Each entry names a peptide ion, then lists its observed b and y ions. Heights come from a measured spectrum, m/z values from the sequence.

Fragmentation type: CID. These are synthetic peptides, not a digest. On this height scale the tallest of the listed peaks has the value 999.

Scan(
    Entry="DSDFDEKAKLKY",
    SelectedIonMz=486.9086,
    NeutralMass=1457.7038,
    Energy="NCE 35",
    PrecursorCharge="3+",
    mzs=np.array([639.32, 440.27, 672.35, 497.78, 203.07, 551.36, 375.75, 182.08, 465.16, 318.09, 423.26, 454.69, 622.39, 580.19, 311.70, 310.18, 575.27, 750.49, 709.23, 879.53, 1149.54, 276.18, 908.36, 994.56, 1036.46, 837.33, 212.13]),
    intensities=np.array([999, 840, 730, 665, 523, 521, 475, 278, 260, 244, 209, 186, 183, 142, 100, 91, 60, 59, 44, 32, 26, 25, 16, 15, 14, 6, 4]),
    ion=["b11 2+", "y7 2+", "y11 2+", "y8 2+", "b2", "y4", "y6 2+", "y1", "b4", "b3", "y3", "b8 2+", "y5", "b5", "y5 2+", "y2", "b10 2+", "y6", "b6", "y7", "b10", "y4 2+", "b8", "y8", "b9", "b7", "y3 2+"]
)

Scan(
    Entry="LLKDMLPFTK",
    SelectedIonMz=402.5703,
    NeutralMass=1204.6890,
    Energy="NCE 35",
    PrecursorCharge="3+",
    mzs=np.array([492.28, 357.71, 246.64, 714.42, 601.34, 490.27, 546.81, 395.23, 301.17, 227.18, 248.16, 303.19, 605.37, 470.30, 147.11, 355.27, 530.30, 851.43, 479.78, 235.65, 426.22, 811.47, 406.24, 198.12]),
    intensities=np.array([999, 725, 622, 202, 156, 127, 74, 45, 35, 33, 19, 12, 9, 5, 5, 4, 4, 2, 2, 1, 1, 1, 1, 1]),
    ion=["y4", "b6 2+", "y4 2+", "b6", "b5", "y8 2+", "y9 2+", "y3", "b5 2+", "b2", "y2", "y5 2+", "y5", "b4", "y1", "b3", "b9 2+", "y7", "b8 2+", "b4 2+", "y7 2+", "b7", "b7 2+", "y3 2+"]
)

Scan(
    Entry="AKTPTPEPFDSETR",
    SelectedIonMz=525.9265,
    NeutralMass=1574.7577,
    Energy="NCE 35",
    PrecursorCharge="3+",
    mzs=np.array([426.20, 725.38, 851.39, 539.25, 607.27, 638.30, 688.82, 363.20, 492.24, 499.29, 485.26, 411.72, 754.34, 276.17, 200.14, 301.19, 650.81, 542.77, 589.77, 405.21, 586.29, 398.24, 298.67, 490.72, 304.14, 822.44, 1077.48, 701.33, 246.62, 752.87, 980.43, 596.34, 969.50, 377.67, 175.12, 1084.53, 250.15, 203.11, 1178.53, 151.10, 1275.59]),
    intensities=np.array([999, 286, 218, 178, 153, 147, 134, 96, 85, 80, 71, 52, 50, 42, 38, 38, 37, 23, 21, 20, 19, 14, 10, 9, 8, 7, 6, 6, 6, 5, 5, 5, 4, 3, 3, 2, 2, 1, 1, 1, 1]),
    ion=["y7 2+", "b7", "y7", "y9 2+", "y5", "y11 2+", "y12 2+", "b7 2+", "y4", "b5", "b9 2+", "b8 2+", "y6", "y2", "b2", "b3", "b12 2+", "b10 2+", "y10 2+", "y3", "b11 2+", "b4", "b6 2+", "y8 2+", "y5 2+", "b8", "y9", "b13 2+", "y4 2+", "y13 2+", "y8", "b6", "b9", "y6 2+", "y1", "b10", "b5 2+", "y3 2+", "y10", "b3 2+", "y11"]
)

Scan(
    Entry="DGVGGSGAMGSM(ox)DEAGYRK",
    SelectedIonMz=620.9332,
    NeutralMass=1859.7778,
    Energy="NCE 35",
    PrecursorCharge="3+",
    mzs=np.array([795.34, 766.83, 694.80, 738.32, 272.12, 601.26, 565.25, 594.34, 530.22, 666.29, 844.87, 857.84, 329.15, 630.77, 473.20, 536.74, 732.30, 723.38, 789.32, 386.17, 838.41, 493.22, 523.30, 362.19, 297.67, 466.28, 303.21, 876.35, 262.15, 1023.39, 1072.47, 1129.49, 1267.46, 985.44, 1395.52, 1138.41]),
    intensities=np.array([999, 179, 84, 59, 42, 24, 24, 22, 21, 19, 16, 15, 14, 13, 11, 10, 9, 8, 8, 7, 7, 7, 5, 4, 3, 3, 3, 2, 2, 2, 1, 1, 1, 1, 1, 1]),
    ion=["y16 2+", "y15 2+", "y13 2+", "y14 2+", "b3", "b8", "y10 2+", "y5", "b7", "y12 2+", "y17 2+", "b18 2+", "b4", "y11 2+", "b6", "y9 2+", "b9", "y6", "b10", "b5", "y7", "y8 2+", "y4", "y6 2+", "y5 2+", "y3", "y2", "b11", "y4 2+", "b12", "y9", "y10", "b14", "y8", "b16", "b13"]
)

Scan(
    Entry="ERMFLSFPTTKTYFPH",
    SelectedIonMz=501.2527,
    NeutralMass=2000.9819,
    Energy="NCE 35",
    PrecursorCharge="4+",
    mzs=np.array([546.28, 364.52, 663.33, 605.80, 456.23, 619.81, 447.23, 442.56, 413.54, 616.31, 339.18, 564.26, 664.31, 677.34, 382.69, 624.99, 911.44, 480.58, 563.26, 764.38, 156.08, 555.28, 719.87, 417.19, 400.20, 572.95, 893.45, 396.71, 529.27, 253.13, 534.94, 669.85, 583.96, 282.13, 720.37, 286.15, 332.66, 792.40, 793.41, 858.93, 264.81, 875.44, 298.49, 200.60, 209.10, 332.17, 994.50, 497.75, 1008.50]),
    intensities=np.array([999, 567, 461, 416, 317, 210, 197, 195, 149, 128, 110, 103, 98, 76, 72, 67, 65, 65, 64, 59, 45, 40, 37, 34, 33, 33, 30, 27, 26, 24, 22, 20, 18, 18, 17, 14, 11, 9, 7, 7, 6, 6, 5, 4, 4, 2, 1, 1, 1]),
    ion=["y9 2+", "y9 3+", "y11 2+", "b10 2+", "b7 2+", "y10 2+", "y7 2+", "y11 3+", "y10 3+", "b15 3+", "b5 2+", "b4", "y5", "b5", "b6 2+", "y15 3+", "b7", "b12 3+", "y4", "b6", "y1", "b9 2+", "y12 2+", "b3", "y3", "y14 3+", "y7", "y6 2+", "y13 3+", "y2", "b13 3+", "b11 2+", "b14 3+", "y4 2+", "b12 2+", "b2", "y5 2+", "y6", "y13 2+", "y14 2+", "y6 3+", "b14 2+", "y7 3+", "y3 2+", "b3 2+", "y8 3+", "y8", "y8 2+", "b8"]
)

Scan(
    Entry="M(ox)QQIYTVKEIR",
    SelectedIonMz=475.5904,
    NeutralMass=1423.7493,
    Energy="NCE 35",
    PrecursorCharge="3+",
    mzs=np.array([454.76, 575.33, 511.31, 288.20, 373.23, 545.34, 639.36, 644.41, 276.10, 417.25, 569.28, 404.16, 517.24, 175.12, 322.71, 680.31, 273.17, 745.46, 880.42, 908.52, 504.76, 625.83, 781.35, 209.13, 1021.60, 1008.52, 1149.66]),
    intensities=np.array([999, 217, 205, 130, 96, 79, 78, 71, 65, 54, 46, 31, 27, 27, 22, 19, 17, 15, 11, 10, 8, 7, 6, 2, 1, 1, 1]),
    ion=["y7 2+", "y9 2+", "y8 2+", "y2", "y6 2+", "y4", "y10 2+", "y5", "b2", "y3", "b9 2+", "b3", "b4", "y1", "y5 2+", "b5", "y4 2+", "y6", "b7", "y7", "b8 2+", "b10 2+", "b6", "y3 2+", "y8", "b8", "y9"]
)

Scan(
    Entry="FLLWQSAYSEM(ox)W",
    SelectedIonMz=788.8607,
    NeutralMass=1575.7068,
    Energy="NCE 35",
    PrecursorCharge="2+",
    mzs=np.array([1009.51, 568.21, 731.27, 889.34, 846.45, 688.38, 1372.62, 1017.40, 1203.48, 352.13, 1225.59, 560.32, 802.31, 374.24, 1096.55, 775.41, 481.18, 261.16, 1316.56, 1429.65]),
    intensities=np.array([999, 777, 582, 483, 411, 383, 335, 308, 282, 272, 207, 165, 127, 111, 92, 85, 69, 63, 15, 2]),
    ion=["b8", "y4", "y5", "y7", "b7", "b5", "b11", "y8", "y9", "y2", "b10", "b4", "y6", "b3", "b9", "b6", "y3", "b2", "y10", "y11"]
)

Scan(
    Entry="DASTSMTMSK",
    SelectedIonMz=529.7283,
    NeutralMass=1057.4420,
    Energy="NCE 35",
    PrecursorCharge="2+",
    mzs=np.array([872.39, 684.31, 785.35, 187.07, 436.70, 597.27, 466.23, 274.10, 234.14, 365.19, 593.22, 462.18, 375.15, 825.31, 912.34, 472.21, 943.42, 393.18, 342.66, 299.14]),
    intensities=np.array([999, 524, 458, 250, 215, 205, 198, 124, 97, 96, 79, 79, 75, 61, 55, 39, 6, 5, 3, 3]),
    ion=["y8", "y6", "y7", "b2", "y8 2+", "y5", "y4", "b3", "y2", "y3", "b6", "b5", "b4", "b8", "b9", "y9 2+", "y9", "y7 2+", "y6 2+", "y5 2+"]
)

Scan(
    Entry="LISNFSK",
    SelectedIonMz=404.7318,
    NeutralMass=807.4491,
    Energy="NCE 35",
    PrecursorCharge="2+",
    mzs=np.array([582.29, 227.18, 695.37, 495.26, 314.21, 234.14, 575.32, 381.21, 662.35, 147.11, 348.19, 428.25, 248.13, 291.65]),
    intensities=np.array([999, 268, 33, 13, 7, 7, 5, 4, 4, 3, 3, 1, 1, 1]),
    ion=["y5", "b2", "y6", "y4", "b3", "y2", "b5", "y3", "b6", "y1", "y6 2+", "b4", "y4 2+", "y5 2+"]
)

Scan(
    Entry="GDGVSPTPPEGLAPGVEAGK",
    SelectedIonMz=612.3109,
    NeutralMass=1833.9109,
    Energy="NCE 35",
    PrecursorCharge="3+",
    mzs=np.array([657.36, 329.15, 329.18, 808.38, 994.45, 514.27, 728.39, 416.18, 364.70, 560.30, 753.89, 710.38, 562.80, 404.21, 711.33, 503.28, 1178.57, 831.94, 1107.53, 803.43, 661.85, 230.08, 421.24, 898.50, 275.17, 841.48, 449.75, 252.14, 937.43, 1124.59, 204.13, 1027.54, 173.06]),
    intensities=np.array([999, 491, 491, 438, 159, 128, 128, 126, 118, 98, 94, 71, 54, 53, 52, 50, 47, 36, 26, 24, 21, 20, 18, 17, 15, 14, 10, 9, 8, 5, 3, 3, 3]),
    ion=["y7", "b4", "y7 2+", "b9", "b11", "y11 2+", "y8", "b5", "y8 2+", "y6", "y16 2+", "y15 2+", "y12 2+", "y4", "b8", "y5", "b13", "y18 2+", "b12", "y17 2+", "y14 2+", "b3", "y9 2+", "y10", "y3", "y9", "y10 2+", "y5 2+", "b10", "y12", "y2", "y11", "b2"]
)

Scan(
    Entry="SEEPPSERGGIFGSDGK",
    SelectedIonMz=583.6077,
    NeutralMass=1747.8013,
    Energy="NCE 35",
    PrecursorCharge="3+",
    mzs=np.array([702.35, 766.87, 217.08, 346.12, 610.28, 570.27, 463.21, 653.82, 305.65, 773.34, 643.80, 756.30, 497.26, 561.78, 605.30, 204.13, 485.22, 513.73, 406.19, 443.18, 831.39, 723.37, 837.41, 540.23, 672.31, 780.39, 801.86, 627.26, 419.21, 969.43, 319.16, 232.11, 1122.55, 1139.53, 362.19, 1026.45, 993.51, 1403.69, 912.41]),
    intensities=np.array([999, 548, 128, 128, 36, 32, 31, 29, 26, 25, 23, 20, 19, 17, 13, 10, 9, 8, 7, 6, 6, 6, 6, 5, 4, 3, 3, 3, 3, 2, 2, 1, 1, 1, 1, 1, 1, 1, 1]),
    ion=["y14 2+", "y15 2+", "b2", "b3", "y6", "b11 2+", "y5", "y13 2+", "y6 2+", "b15 2+", "b12 2+", "b7", "y10 2+", "y11 2+", "y12 2+", "y2", "b9 2+", "b10 2+", "y4", "b4", "y16 2+", "y7", "y9", "b5", "b13 2+", "y8", "b16 2+", "b6", "y9 2+", "b9", "y3", "y5 2+", "y11", "b11", "y7 2+", "b10", "y10", "y14", "b8"]
)

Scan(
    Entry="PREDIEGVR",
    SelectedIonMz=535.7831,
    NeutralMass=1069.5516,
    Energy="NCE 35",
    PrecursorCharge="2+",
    mzs=np.array([573.34, 498.23, 740.36, 331.21, 896.45, 817.41, 797.38, 175.12, 254.16, 688.36, 487.26, 460.25, 611.31, 383.20, 399.19, 274.19, 448.73, 249.62, 409.21, 306.16, 287.17, 973.51, 230.63]),
    intensities=np.array([999, 991, 690, 683, 340, 328, 199, 175, 160, 138, 99, 88, 86, 44, 42, 14, 12, 8, 6, 4, 3, 1, 1]),
    ion=["y5", "b4", "b6", "y3", "b8", "y7", "b7", "y1", "b2", "y6", "y8 2+", "y4", "b5", "b3", "b7 2+", "y2", "b8 2+", "b4 2+", "y7 2+", "b5 2+", "y5 2+", "y8", "y4 2+"]
)